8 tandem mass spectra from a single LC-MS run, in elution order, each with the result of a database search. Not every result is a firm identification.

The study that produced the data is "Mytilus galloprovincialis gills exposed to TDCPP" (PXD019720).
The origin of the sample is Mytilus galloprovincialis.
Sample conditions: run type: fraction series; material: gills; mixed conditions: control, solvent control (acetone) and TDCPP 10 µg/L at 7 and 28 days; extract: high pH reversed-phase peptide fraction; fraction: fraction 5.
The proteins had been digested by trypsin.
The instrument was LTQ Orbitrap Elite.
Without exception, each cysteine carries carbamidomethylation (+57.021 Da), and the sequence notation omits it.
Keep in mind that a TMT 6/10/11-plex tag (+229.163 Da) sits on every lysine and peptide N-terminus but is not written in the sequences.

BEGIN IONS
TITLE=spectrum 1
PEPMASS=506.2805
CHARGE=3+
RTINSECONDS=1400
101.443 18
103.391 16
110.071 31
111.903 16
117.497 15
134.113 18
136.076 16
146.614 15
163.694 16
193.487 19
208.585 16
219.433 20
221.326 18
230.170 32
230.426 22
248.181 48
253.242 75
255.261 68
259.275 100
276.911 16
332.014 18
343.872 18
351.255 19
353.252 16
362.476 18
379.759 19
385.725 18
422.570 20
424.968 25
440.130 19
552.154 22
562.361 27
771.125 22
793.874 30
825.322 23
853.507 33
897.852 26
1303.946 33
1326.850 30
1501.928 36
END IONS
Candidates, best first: no confident match

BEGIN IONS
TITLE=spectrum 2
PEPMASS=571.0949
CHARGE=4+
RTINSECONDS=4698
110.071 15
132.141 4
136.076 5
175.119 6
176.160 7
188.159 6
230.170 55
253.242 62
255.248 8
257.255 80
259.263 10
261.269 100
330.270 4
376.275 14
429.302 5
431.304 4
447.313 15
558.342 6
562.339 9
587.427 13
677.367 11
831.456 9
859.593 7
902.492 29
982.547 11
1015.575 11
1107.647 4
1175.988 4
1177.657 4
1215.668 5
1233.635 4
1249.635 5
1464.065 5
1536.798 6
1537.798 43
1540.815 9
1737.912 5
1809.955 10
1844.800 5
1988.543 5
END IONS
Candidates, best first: {"KPASELYKDDAK": "highly likely"}
Annotated peaks:
imm(Y): 136.076
tag ion: 230.170
y_1: 376.275
y_2-H2O: 429.302
y_2: 447.313
y_3: 562.339
b_1: 587.427
y_4: 677.367

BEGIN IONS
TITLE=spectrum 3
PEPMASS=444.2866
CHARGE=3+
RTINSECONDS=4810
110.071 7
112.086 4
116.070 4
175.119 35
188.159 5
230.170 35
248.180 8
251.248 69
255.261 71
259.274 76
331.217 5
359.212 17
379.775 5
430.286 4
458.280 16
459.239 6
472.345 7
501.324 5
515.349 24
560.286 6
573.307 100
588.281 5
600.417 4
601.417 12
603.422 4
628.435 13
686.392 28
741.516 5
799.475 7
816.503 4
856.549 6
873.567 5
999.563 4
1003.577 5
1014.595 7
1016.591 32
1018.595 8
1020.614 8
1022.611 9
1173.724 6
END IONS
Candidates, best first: {"EVDIIKR": "highly likely", "EVDILKR": "less likely"}
The I/L forms fit the peaks equally well.
Annotated peaks, taking the likeliest candidate:
imm(R-NH3): 112.086
y_1: 175.119
tag ion: 230.170
a_1: 331.217
b_1: 359.212
y_4(2+): 379.775
a_2: 430.286
b_2: 458.280
y_2-NH3: 515.349
b_3: 573.307
y_3-NH3: 628.435
b_4: 686.392
y_4-NH3: 741.516
b_5: 799.475
y_5-NH3: 856.549
y_5: 873.567

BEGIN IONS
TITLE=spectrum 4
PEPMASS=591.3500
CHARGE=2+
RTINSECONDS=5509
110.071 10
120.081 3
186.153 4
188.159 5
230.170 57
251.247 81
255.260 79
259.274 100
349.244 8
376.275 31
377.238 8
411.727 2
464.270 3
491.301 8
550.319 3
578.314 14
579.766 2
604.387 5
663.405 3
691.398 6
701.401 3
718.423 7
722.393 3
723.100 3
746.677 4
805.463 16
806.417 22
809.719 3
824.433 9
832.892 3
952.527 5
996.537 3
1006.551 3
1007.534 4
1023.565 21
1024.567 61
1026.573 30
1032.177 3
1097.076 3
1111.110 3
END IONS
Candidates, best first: unassigned

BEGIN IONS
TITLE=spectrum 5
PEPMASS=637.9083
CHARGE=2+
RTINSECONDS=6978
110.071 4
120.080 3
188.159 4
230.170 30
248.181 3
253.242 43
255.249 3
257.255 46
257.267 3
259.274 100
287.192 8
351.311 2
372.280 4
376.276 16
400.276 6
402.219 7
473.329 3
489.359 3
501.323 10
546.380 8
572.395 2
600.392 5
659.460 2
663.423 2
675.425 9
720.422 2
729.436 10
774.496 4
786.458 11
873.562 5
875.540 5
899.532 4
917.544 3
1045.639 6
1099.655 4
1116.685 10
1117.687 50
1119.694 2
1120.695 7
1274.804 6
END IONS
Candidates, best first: {"GLTVEGLK": "highly likely"}
Annotated peaks:
tag ion: 230.170
b_1: 287.192
a_2: 372.280
y_1: 376.276
b_2: 400.276
a_3: 473.329
y_2: 489.359
b_3: 501.323
y_3: 546.380
a_4: 572.395
b_4: 600.392
y_4: 675.425
b_5: 729.436
y_5: 774.496
b_6: 786.458
y_6: 875.540
b_7: 899.532
p: 1274.804

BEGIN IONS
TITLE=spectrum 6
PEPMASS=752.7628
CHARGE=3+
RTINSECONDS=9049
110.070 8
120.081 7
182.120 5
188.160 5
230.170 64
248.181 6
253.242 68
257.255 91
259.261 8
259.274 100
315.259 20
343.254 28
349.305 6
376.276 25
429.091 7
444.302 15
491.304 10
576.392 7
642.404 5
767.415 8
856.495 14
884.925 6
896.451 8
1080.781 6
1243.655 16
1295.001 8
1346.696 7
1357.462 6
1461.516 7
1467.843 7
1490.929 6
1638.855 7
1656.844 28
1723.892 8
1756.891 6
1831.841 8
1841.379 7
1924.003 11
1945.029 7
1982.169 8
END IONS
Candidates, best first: {"ITPTVDFKEFEDK": "almost certain"}
Annotated peaks:
imm(F): 120.081
tag ion: 230.170
a_1: 315.259
b_1: 343.254
y_1: 376.276
b_2: 444.302
y_2: 491.304
b_4: 642.404
y_4: 767.415
b_6: 856.495
y_5: 896.451

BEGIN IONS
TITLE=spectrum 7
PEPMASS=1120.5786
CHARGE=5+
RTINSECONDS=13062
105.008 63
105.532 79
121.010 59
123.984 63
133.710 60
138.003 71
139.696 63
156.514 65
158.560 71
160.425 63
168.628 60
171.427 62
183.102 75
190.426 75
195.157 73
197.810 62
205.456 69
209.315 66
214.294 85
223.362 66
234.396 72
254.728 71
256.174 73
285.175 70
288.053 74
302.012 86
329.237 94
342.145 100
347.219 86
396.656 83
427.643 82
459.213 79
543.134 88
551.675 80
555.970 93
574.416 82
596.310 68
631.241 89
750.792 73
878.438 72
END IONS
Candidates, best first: no peptide assigned

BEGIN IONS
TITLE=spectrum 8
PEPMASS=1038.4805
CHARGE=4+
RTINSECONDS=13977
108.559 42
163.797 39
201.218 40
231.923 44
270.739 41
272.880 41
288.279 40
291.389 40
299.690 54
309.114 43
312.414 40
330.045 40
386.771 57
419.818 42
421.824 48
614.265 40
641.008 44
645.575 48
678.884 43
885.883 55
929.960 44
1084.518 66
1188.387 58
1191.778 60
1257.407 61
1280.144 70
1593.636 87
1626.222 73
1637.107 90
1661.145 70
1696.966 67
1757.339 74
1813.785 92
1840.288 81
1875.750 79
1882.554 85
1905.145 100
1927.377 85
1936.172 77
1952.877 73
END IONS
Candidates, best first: not identified